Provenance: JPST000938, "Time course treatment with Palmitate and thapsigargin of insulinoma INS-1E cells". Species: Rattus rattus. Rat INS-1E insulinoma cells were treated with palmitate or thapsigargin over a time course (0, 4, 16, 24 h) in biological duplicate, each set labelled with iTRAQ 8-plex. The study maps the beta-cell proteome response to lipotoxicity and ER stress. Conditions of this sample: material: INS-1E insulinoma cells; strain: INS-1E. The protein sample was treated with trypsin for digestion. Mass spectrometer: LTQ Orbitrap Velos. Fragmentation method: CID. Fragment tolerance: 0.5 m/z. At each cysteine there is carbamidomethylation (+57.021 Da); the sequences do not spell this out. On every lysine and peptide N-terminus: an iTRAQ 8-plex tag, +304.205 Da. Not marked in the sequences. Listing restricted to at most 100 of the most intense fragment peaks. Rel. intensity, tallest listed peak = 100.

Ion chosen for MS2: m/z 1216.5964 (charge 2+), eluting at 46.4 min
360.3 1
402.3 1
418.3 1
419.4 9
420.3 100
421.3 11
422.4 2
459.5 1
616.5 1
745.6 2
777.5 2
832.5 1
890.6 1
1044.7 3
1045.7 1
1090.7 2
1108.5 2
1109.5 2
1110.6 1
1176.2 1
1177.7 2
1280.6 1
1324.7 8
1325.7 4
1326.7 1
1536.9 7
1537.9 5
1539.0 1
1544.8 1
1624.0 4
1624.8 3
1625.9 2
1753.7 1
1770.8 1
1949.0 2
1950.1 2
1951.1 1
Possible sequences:
- DM[+15.9949]LESPDFSTVLNTCLNR - 90%
Modified residues: oxidation on M2; Molecular formula: C95[13C]7H166N27[15N]O36S2; Mass error: +4.8 ppm; Explained intensity: 70%; Backbone bonds with an ion: 6 of 17; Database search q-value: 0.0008; Source protein: Peroxisomal biogenesis factor 3 (Pex3, Q9JJK4); Protein positions: 268-285; Measured neutral mass: 2431.178 Da
Annotated peaks: 402.3 -> y3 | 420.3 -> b1 | 421.3 -> b1 isotope | 777.5 -> y6 | 1108.5 -> b7 | 1536.9 -> y13 | 1537.9 -> y13 isotope | 1624.0 -> y14 | 1624.8 -> y14 isotope